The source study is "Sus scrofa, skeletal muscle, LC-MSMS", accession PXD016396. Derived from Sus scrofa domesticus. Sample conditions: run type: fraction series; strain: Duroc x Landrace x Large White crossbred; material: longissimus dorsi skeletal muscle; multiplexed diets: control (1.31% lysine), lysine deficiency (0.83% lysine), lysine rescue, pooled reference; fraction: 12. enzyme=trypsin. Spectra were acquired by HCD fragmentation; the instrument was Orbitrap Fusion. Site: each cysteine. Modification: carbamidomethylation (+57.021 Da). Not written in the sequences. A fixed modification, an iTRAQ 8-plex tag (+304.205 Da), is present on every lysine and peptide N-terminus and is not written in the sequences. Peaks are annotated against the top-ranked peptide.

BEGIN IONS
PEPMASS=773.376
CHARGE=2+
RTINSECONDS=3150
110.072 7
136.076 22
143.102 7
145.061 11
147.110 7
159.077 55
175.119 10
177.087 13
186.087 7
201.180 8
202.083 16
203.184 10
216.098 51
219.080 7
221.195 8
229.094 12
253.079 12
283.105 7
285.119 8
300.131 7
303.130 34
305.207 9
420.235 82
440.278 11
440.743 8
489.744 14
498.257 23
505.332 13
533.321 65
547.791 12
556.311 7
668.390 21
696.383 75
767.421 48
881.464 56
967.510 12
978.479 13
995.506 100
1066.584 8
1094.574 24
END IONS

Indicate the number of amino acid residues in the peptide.
12 residues in total.

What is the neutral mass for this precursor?
First m/z − 1.00728, then × 2: 1544.737 Da.

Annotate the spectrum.
136.076 -> Imm-Y; 145.061 -> internal SG; 159.077 -> y2-18; 177.087 -> y2; 186.087 -> internal AN; 202.083 -> internal SGG; 216.098 -> y3-18; 219.080 -> internal MS; 229.094 -> internal NN; 300.131 -> internal ANN; 303.130 -> y4-18; 420.235 -> b1; 505.332 -> a2; 533.321 -> b2; 668.390 -> a3; 696.383 -> b3; 767.421 -> b4; 881.464 -> b5; 967.510 -> a6; 978.479 -> b6-17; 995.506 -> b6; 1066.584 -> a7; 1094.574 -> b7

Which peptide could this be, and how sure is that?
DLYANNVMSGGT (confidence 0.99)

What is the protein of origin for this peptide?
Actin, alpha skeletal muscle (ACTA1, P68137), residues 294 to 305; the same sequence is also encoded elsewhere (other genes: 1).

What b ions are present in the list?
b1, b2, b3, b4, b5, b6 and b7.

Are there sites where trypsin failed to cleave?
Count: 0.